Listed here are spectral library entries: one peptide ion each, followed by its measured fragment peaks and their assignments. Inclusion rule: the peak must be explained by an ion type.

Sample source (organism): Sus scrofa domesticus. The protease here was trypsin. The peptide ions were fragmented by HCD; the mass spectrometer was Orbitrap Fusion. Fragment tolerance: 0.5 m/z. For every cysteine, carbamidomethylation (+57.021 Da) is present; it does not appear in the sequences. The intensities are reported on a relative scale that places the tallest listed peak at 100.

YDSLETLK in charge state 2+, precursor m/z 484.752
1) 129.06/81 (y(1)-H2O+)
2) 147.06/83 (y(1)+)
3) 242.14/27 (y(2)-H2O+)
4) 251.02/77 (a(2)+)
5) 260.19/64 (y(2)+)
6) 279.06/46 (b(2)+)
7) 344.23/12 (y(3)-NH3+)
8) 361.19/61 (y(3)+)
9) 362.24/14 (y(3)+ isotope)
10) 472.29/30 (y(4)-H2O+)
11) 490.28/34 (y(4)+)
12) 603.33/15 (y(5)+)
13) 690.38/100 (y(6)+)
14) 805.36/69 (y(7)+)
15) 806.49/32 (y(7)+ isotope)
Match confidence: 99%

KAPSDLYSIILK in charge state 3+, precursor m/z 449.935
1) 136.05/100 (imm(Y))
2) 147.11/70 (y(1)+)
3) 260.20/60 (y(2)+)
4) 279.33/6 (b(3)-H2O+)
5) 373.41/24 (y(3)+)
6) 481.39/8 (b(5)-H2O+)
7) 486.40/9 (y(4)+)
8) 488.38/9 (b(9)++)
9) 499.41/32 (b(5)+)
10) 500.33/9 (b(5)+ isotope)
11) 573.54/27 (y(5)+)
12) 574.55/10 (y(5)+ isotope)
13) 612.54/16 (b(6)+)
14) 736.62/14 (y(6)+)
Match confidence: 99%

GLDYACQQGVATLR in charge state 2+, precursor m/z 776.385
1) 136.04/100 (imm(Y))
2) 143.11/45 (a(2)+)
3) 170.92/21 (b(2)+)
4) 175.16/33 (y(1)+)
5) 286.26/69 (b(3)+)
6) 288.18/19 (y(2)+)
7) 389.36/37 (y(3)+)
8) 421.25/14 (a(4)+)
9) 460.27/44 (y(4)+)
10) 520.26/17 (b(5)+)
11) 559.36/19 (y(5)+)
12) 616.44/65 (y(6)+)
13) 617.35/13 (y(6)+ isotope)
14) 727.48/14 (y(7)-NH3+)
15) 744.44/66 (y(7)+)
16) 745.53/26 (y(7)+ isotope)
17) 855.53/17 (y(8)-NH3+)
18) 872.55/45 (y(8)+)
19) 873.49/29 (y(8)+ isotope)
20) 1032.59/96 (y(9)+)
21) 1033.54/41 (y(9)+ isotope)
22) 1103.54/67 (y(10)+)
23) 1104.51/46 (y(10)+ isotope)
24) 1381.77/12 (y(12)+)
Match confidence: 99%

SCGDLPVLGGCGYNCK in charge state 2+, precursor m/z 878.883
1) 129.20/36 (y(1)-H2O+)
2) 147.13/16 (y(1)+)
3) 248.09/59 (b(2)+)
4) 287.27/16 (b(3)-H2O+)
5) 305.29/33 (b(3)+)
6) 307.20/18 (y(2)+)
7) 402.27/22 (b(4)-H2O+)
8) 420.32/64 (b(4)+)
9) 505.35/31 (a(5)+)
10) 533.38/19 (b(5)+)
11) 584.50/16 (y(4)+)
12) 641.45/16 (y(5)+)
13) 729.52/15 (b(7)+)
14) 858.65/24 (y(7)+)
15) 915.67/82 (y(8)+)
16) 916.67/31 (y(8)+ isotope)
17) 1028.71/60 (y(9)+)
18) 1029.88/21 (y(9)+ isotope)
19) 1224.95/100 (y(11)+)
20) 1225.96/65 (y(11)+ isotope)
Match confidence: 99%

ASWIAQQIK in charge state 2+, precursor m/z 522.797
1) 129.07/15 (y(1)-H2O+)
2) 130.05/23 (y(1)-NH3+)
3) 147.17/17 (y(1)+)
4) 242.14/7 (y(2)-H2O+)
5) 260.11/8 (y(2)+)
6) 327.10/38 (b(3)-H2O+)
7) 345.15/9 (b(3)+)
8) 370.24/12 (y(3)-H2O+)
9) 371.18/20 (y(3)-NH3+)
10) 372.17/6 (y(3)-NH3+ isotope)
11) 388.23/14 (y(3)+)
12) 498.31/9 (y(4)-H2O+)
13) 499.28/17 (y(4)-NH3+)
14) 500.30/6 (y(4)-NH3+ isotope)
15) 516.35/15 (y(4)+)
16) 570.35/6 (y(5)-NH3+)
17) 587.37/100 (y(5)+)
18) 588.34/32 (y(5)+ isotope)
19) 700.49/60 (y(6)+)
20) 701.44/31 (y(6)+ isotope)
21) 886.49/14 (y(7)+)
22) 887.56/7 (y(7)+ isotope)
Match confidence: 99%